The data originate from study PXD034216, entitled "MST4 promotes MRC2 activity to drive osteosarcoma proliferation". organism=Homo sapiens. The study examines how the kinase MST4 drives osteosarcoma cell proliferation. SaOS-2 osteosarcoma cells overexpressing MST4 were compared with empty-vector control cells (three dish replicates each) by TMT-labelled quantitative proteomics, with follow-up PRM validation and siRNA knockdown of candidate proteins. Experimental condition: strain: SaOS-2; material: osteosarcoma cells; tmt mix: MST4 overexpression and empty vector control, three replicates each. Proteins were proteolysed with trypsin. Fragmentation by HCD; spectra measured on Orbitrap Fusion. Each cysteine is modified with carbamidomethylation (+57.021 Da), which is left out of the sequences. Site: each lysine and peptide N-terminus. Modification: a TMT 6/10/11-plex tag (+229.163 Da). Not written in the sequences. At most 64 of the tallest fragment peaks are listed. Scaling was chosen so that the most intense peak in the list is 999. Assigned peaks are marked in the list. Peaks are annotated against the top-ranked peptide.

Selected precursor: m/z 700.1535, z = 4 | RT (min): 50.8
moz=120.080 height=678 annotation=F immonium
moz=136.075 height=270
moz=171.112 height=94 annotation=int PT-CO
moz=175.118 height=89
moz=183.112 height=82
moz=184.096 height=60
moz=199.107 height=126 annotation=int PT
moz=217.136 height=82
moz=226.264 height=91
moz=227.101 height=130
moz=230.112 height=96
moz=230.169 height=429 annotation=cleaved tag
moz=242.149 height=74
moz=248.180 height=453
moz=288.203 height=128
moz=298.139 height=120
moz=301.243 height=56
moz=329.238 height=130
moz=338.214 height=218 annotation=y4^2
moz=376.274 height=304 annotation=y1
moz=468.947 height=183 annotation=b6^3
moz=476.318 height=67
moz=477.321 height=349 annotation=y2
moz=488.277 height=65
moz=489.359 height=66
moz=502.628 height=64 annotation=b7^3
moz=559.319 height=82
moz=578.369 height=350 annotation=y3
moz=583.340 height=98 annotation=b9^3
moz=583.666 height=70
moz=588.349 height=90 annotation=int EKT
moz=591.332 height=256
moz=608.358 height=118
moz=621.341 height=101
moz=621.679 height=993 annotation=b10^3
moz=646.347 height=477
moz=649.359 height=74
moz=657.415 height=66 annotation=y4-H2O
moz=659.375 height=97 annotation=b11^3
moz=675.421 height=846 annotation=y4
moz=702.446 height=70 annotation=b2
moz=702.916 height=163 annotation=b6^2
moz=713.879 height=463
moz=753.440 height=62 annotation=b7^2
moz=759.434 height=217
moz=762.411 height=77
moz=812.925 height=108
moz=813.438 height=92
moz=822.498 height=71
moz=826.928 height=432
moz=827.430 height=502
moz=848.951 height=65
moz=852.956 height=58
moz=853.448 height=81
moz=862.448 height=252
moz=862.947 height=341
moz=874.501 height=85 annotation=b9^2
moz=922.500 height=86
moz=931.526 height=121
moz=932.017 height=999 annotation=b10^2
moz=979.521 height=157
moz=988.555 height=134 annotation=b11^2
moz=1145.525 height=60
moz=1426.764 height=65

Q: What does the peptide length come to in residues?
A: Its length is 16 residues.

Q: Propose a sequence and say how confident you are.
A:
* KDEKTDTLEDLFPTTK, 0.99

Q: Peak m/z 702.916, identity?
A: The annotation at m/z 702.916 is b6^2, which stands for the first 6 residues (KDEKTD), charge 2+.

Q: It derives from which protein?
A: X-ray repair cross-complementing protein 5 (XRCC5, P13010), residues 466 to 481.